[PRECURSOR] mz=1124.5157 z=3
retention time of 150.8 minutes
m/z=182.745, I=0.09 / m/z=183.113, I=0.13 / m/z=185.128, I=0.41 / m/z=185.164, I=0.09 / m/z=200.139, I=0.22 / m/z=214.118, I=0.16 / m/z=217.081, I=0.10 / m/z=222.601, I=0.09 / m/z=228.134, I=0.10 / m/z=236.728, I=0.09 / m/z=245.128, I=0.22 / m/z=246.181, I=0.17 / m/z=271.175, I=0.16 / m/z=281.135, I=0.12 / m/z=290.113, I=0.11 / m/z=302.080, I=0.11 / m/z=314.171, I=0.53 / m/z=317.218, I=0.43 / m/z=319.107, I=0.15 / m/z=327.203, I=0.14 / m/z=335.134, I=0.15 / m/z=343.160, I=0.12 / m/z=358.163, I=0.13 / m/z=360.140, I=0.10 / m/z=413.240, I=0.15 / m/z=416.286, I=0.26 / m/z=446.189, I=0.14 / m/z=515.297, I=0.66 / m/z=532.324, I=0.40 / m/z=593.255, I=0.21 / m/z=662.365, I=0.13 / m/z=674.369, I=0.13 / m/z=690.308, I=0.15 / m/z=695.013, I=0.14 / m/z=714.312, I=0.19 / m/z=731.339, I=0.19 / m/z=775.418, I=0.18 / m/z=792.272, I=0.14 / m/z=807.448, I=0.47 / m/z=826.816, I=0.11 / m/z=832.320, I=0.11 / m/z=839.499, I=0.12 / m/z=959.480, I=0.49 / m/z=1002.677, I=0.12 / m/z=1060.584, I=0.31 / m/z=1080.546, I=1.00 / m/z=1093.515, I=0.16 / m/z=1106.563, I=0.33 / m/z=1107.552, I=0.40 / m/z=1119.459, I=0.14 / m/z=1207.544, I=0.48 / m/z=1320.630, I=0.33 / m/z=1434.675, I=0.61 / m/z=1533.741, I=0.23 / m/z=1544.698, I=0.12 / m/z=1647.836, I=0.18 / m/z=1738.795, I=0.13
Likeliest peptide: AIEVNGM[Oxidation]SVETDENGYLVNLDDW[Oxidation]TEEVAVK
Confidence: weak
Neutral mass: 3370.525 Da
Assignments: 246.181 is y2 | 317.218 is y3 | 416.286 is y4 | 674.369 is y6 | 775.418 is y7 | 1207.544 is y10 | 1320.630 is y11 | 1434.675 is y12 | 1533.741 is y13 | 185.128 is b2 | 314.171 is b3 | 413.240 is b4 | 731.339 is b7 | 959.480 is y8-18 | 714.312 is b7-17 | 319.107 is int NGM[Oxidation] | 327.203 is int LVN | 335.134 is int NGY | 343.160 is int EVN | 358.163 is int EEV | 360.140 is int TEE

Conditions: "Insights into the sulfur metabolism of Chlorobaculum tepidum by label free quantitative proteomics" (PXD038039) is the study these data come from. The sample under study is from Chlorobaculum tepidum TLS. Conditions of this sample: material: whole cell lysate; time: 20 hours post incubation. The proteins had been digested by trypsin. Fragmentation: HCD.